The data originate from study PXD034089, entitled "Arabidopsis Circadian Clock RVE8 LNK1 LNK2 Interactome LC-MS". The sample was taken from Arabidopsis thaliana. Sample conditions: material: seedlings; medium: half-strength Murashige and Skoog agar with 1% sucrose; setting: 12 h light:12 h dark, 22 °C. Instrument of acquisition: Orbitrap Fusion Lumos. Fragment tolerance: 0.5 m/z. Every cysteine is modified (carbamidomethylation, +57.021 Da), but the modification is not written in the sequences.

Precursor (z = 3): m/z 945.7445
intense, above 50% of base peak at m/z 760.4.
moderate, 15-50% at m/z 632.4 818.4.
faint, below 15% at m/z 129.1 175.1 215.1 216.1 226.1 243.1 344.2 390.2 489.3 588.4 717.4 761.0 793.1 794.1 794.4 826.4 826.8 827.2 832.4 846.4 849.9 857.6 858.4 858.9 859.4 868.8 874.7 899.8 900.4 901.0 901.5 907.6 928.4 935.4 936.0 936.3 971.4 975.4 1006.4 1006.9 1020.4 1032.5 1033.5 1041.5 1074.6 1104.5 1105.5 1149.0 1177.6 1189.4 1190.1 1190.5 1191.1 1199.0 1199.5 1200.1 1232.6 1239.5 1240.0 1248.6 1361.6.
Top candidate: LETGGTS(+79.97)AAAT(+79.97)PKEEKEEEEVVSQR (confidence 0.50); LETGGT(+79.97)SAAAT(+79.97)PKEEKEEEEVVSQR (confidence 0.40); LET(+79.97)GGTSAAAT(+79.97)PKEEKEEEEVVSQR (confidence 0.10)
These differ only in where the modification sits.
Precursor neutral mass: 2834.212 Da
Peak labels under the best match: y14++ at 858.9 | a2 at 215.1 | b2 at 243.1 | y3 at 390.2 | y4 at 489.3 | y6 at 717.4 | y9 at 1104.5 | y5 at 588.4 | y7 at 846.4 | y16-H3PO4++ at 935.4 | y15-H3PO4++ at 899.8 | y8 at 975.4 | y9 isotope at 1105.5 | y18-H3PO4++ at 1006.4 | y1 at 175.1 | b3 at 344.2 | y10 at 1232.6 | y11 at 1361.6